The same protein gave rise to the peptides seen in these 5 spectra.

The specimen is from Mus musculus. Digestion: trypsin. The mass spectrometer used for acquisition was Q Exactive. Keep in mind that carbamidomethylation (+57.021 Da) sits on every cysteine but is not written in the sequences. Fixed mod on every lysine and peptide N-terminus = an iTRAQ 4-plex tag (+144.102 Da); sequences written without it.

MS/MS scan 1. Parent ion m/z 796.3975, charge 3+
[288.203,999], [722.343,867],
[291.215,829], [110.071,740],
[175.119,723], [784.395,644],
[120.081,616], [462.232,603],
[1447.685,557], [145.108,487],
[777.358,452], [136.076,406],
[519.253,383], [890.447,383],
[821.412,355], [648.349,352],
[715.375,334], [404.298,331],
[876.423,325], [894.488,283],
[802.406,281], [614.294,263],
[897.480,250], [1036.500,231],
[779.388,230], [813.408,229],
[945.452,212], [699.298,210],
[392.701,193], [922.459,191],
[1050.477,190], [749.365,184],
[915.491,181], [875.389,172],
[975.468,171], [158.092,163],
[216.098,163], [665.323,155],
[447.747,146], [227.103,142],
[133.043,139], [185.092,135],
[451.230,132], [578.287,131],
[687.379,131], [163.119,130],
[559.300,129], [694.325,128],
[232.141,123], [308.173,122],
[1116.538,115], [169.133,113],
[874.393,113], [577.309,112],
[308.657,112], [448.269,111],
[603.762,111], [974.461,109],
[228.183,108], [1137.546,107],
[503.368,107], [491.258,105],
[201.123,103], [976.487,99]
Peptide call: TTN(+0.98)GPVSLFSTTNTVGSSGTTGR (0.95)
Explained peaks: y(1) = 175.119, y(2) = 232.141, y(5) = 491.258, y(6) = 578.287, y(7) = 665.323, y(8) = 722.343, y(9) = 821.412, y(10) = 922.459, y(11) = 1036.500, y(12) = 1137.546, b(3) = 462.232, b(4) = 519.253, b(6) = 715.375, b(7) = 802.406, b(8) = 915.491, y(1)-NH3 = 158.092, b(7)-H2O = 784.395, b(8)-H2O = 897.480, a(6) = 687.379, imm. F = 120.081, intact tag = 145.108

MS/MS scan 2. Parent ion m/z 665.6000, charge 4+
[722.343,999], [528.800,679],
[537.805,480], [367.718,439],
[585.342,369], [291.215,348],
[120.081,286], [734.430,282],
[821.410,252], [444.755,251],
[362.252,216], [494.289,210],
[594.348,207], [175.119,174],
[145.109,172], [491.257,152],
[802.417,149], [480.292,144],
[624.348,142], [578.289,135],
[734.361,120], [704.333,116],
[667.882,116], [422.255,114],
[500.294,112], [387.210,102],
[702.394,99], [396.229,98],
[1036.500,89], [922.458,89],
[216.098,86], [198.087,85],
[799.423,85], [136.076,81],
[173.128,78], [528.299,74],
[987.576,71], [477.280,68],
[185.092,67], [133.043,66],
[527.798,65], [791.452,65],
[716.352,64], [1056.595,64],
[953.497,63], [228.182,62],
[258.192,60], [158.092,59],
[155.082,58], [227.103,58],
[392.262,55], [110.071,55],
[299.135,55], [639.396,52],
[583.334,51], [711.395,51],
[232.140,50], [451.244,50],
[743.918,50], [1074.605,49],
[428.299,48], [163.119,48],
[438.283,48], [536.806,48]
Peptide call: KTTN(+0.98)GPVSLFSTTNTVGSSGTTGR (0.95)
Explained peaks: y(1) = 175.119, y(2) = 232.140, y(5) = 491.257, y(6) = 578.289, y(8) = 722.343, y(9) = 821.410, y(10) = 922.458, y(11) = 1036.500, b(4) = 734.430, b(4)++ = 367.718, b(5) = 791.452, b(5)++ = 396.229, b(6)++ = 444.755, b(7) = 987.576, b(7)++ = 494.289, b(8) = 1074.605, b(8)++ = 537.805, b(9)++ = 594.348, b(10)++ = 667.882, b(11)++ = 711.395, y(1)-NH3 = 158.092, y(8)-H2O = 704.333, b(8)-H2O = 1056.595, b(8)-H2O++ = 528.800, b(9)-H2O++ = 585.342, b(11)-H2O++ = 702.394, internal GP = 155.082, internal TN-H2O = 198.087, internal TN = 216.098, imm. F = 120.081, intact tag = 145.109

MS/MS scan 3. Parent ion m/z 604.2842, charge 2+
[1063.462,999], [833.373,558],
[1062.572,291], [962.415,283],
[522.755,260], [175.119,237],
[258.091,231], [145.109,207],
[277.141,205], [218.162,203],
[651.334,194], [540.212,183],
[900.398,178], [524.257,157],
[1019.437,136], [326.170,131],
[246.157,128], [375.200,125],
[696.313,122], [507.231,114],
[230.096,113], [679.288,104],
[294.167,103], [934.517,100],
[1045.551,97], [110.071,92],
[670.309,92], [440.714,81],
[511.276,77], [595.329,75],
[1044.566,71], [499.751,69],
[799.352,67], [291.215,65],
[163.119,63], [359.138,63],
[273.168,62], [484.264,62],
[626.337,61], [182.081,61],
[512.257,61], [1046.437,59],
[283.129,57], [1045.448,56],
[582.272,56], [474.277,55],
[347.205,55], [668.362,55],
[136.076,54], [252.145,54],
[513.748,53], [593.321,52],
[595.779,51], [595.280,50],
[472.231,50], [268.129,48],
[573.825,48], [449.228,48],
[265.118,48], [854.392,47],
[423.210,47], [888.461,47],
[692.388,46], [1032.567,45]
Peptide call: TEHRPCTY (0.99)
Explained peaks: y(1) = 182.081, y(2) = 283.129, y(4) = 540.212, y(5) = 696.313, y(6) = 833.373, y(7) = 962.415, b(1) = 246.157, b(2) = 375.200, b(3) = 512.257, b(4) = 668.362, b(7)++ = 513.748, y(2)-H2O = 265.118, y(5)-NH3 = 679.288, b(4)-NH3 = 651.334, b(4)-NH3++ = 326.170, a(1) = 218.162, a(2) = 347.205, a(3) = 484.264, precursor-H2O++ = 595.280, internal PCT = 359.138, internal EHR = 423.210, imm. H = 110.071, imm. Y = 136.076, intact tag = 145.109, precursor-H2O++ isotope = 595.779

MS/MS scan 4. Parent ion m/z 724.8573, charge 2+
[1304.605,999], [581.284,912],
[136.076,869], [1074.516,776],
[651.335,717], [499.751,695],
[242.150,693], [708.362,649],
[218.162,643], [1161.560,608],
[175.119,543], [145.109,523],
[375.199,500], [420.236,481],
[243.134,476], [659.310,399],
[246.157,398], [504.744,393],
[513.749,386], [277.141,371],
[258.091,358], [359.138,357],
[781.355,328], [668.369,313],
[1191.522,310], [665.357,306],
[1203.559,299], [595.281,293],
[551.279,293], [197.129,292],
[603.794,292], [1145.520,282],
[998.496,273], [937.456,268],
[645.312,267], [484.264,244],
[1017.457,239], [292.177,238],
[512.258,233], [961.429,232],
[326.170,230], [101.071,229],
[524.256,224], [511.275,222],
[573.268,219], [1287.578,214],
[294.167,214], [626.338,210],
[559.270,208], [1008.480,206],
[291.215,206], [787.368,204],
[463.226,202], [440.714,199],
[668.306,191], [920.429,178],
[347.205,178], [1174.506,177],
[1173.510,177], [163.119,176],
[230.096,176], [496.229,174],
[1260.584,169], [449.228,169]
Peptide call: TEHRPCTYQL (0.99)
Explained peaks: y(6) = 781.355, y(7) = 937.456, y(8) = 1074.516, y(9) = 1203.559, b(1) = 246.157, b(2) = 375.199, b(3) = 512.258, b(6)++ = 463.226, b(7)++ = 513.749, b(8)++ = 595.281, b(9)++ = 659.310, y(2)-H2O = 242.150, y(2)-NH3 = 243.134, y(7)-NH3 = 920.429, b(4)-NH3 = 651.335, b(7)-H2O = 1008.480, b(7)-H2O++ = 504.744, a(1) = 218.162, a(2) = 347.205, a(3) = 484.264, internal PCT = 359.138, imm. Q = 101.071, imm. Y = 136.076, intact tag = 145.109

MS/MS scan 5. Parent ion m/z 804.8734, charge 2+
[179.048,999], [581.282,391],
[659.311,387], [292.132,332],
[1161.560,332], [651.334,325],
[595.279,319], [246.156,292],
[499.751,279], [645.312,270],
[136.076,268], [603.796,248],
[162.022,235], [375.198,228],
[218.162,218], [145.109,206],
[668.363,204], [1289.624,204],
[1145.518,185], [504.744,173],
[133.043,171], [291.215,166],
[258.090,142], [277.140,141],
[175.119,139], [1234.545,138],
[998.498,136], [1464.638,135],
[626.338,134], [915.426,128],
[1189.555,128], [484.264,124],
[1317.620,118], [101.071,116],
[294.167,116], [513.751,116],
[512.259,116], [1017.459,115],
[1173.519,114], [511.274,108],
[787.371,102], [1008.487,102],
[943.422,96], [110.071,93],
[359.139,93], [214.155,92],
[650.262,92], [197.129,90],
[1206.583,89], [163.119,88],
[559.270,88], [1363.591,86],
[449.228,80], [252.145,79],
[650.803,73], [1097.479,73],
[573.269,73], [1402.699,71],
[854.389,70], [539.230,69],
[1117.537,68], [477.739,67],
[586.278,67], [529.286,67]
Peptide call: TEHRPCTYQLC (0.99)
Explained peaks: y(1) = 179.048, y(2) = 292.132, y(8) = 1097.479, y(9) = 1234.545, y(10) = 1363.591, b(1) = 246.156, b(2) = 375.198, b(3) = 512.259, b(4) = 668.363, b(7)++ = 513.751, b(8) = 1189.555, b(8)++ = 595.279, b(9) = 1317.620, b(9)++ = 659.311, b(4)-NH3 = 651.334, b(7)-H2O = 1008.487, b(7)-H2O++ = 504.744, b(8)-H2O++ = 586.278, b(9)-NH3++ = 650.803, a(1) = 218.162, a(3) = 484.264, a(8) = 1161.560, a(9) = 1289.624, internal PC = 258.090, internal HR = 294.167, internal PCT = 359.139, internal PCTYQ = 650.262, imm. Q = 101.071, imm. H = 110.071, imm. C(cam) = 133.043, imm. Y = 136.076, intact tag = 145.109

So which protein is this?
Protein MENT (Ment, Q569E4).

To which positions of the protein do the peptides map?
KTTNGPVSLFSTTNTVGSSGTTGR (124-147), TTNGPVSLFSTTNTVGSSGTTGR (125-147), TEHRPCTY (252-259), TEHRPCTYQL (252-261), TEHRPCTYQLC (252-262).

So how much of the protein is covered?
The peptides include 35 of the 350 residues of the protein (10%).